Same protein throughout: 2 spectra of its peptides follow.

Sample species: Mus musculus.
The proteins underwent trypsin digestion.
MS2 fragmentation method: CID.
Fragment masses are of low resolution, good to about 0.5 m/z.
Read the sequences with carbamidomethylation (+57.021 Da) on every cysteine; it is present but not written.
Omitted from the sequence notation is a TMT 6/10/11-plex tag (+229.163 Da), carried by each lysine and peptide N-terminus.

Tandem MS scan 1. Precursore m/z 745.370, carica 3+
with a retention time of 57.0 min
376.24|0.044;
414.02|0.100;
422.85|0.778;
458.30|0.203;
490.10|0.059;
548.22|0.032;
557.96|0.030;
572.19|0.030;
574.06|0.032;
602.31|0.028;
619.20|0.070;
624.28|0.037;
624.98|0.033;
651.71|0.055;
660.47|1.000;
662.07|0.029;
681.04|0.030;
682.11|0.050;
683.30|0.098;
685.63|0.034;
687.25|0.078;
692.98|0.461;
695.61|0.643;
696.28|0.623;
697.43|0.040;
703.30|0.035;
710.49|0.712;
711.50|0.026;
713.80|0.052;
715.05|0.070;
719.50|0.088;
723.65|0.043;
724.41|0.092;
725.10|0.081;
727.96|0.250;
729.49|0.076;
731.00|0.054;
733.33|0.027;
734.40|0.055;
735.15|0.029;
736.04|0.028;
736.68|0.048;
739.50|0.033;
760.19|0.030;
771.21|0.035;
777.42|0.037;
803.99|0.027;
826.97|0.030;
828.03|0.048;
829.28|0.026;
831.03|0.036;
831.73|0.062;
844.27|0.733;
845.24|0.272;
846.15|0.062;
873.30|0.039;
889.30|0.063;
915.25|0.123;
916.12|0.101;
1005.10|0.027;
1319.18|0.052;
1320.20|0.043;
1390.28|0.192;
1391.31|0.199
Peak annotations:
376.24,y1 +K
490.10,y2 +N
619.20,y3 +E
844.27,y5 +PQ
422.85,y5++
915.25,y6 +A
458.30,y6++
548.22,b3 +ACS
660.47,b10++
696.28,b11++ +A
735.15,b12-H2O++
Likeliest peptide: ACSPSLCDQAAPQENK - 0.99

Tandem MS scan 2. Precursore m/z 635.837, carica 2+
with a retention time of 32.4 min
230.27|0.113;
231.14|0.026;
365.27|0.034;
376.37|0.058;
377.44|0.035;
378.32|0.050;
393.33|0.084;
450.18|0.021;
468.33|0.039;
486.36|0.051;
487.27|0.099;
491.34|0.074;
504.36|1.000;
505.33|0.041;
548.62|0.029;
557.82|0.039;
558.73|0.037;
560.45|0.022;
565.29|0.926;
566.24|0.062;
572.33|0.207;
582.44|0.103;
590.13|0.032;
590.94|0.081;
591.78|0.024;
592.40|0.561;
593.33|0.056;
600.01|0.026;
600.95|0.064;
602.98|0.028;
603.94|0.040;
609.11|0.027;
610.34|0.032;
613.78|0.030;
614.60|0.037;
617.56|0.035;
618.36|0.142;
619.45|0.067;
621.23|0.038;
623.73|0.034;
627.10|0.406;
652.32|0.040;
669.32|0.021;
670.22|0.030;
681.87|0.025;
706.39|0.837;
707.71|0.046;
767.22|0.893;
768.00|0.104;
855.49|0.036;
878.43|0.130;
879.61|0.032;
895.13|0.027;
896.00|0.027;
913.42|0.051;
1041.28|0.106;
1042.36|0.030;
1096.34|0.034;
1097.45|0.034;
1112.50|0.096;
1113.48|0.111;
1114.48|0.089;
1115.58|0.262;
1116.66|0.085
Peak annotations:
376.37,y1 +K
504.36,y2 +Q
706.39,y4 +SD
878.43,y6 +GD
393.33,b1 +Y
450.18,b2 +G
565.29,b3 +D
652.32,b4 +S
767.22,b5 +D
486.36,y2-H2O
487.27,y2-NH3
365.27,a1
627.10,parent-H2O++
505.33,y2 isotope
566.24,b3 isotope
879.61,y6 isotope
Likeliest peptide: YGDSDQK - 0.99

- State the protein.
  A kinase anchor protein 11 (Akap11, E9Q777).